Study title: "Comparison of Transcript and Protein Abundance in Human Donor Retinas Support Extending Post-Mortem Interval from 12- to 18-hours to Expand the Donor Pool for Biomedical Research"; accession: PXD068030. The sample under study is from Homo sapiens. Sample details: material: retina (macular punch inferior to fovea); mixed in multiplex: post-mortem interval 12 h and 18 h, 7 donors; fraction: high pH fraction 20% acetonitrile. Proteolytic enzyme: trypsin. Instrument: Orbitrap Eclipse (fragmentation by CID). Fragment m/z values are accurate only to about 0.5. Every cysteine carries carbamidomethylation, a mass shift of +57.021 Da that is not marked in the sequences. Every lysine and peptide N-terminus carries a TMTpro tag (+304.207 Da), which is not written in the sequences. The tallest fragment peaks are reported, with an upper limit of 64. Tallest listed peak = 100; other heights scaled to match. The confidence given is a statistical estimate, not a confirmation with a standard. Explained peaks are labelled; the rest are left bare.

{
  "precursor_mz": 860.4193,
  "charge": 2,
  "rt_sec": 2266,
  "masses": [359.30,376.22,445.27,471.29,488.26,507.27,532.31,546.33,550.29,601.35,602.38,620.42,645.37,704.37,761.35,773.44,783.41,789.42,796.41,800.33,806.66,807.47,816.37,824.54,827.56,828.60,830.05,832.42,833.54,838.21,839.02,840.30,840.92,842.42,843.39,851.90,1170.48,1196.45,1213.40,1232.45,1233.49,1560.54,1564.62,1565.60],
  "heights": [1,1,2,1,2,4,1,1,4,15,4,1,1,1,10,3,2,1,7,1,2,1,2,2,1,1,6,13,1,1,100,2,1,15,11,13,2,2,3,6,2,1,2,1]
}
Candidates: none found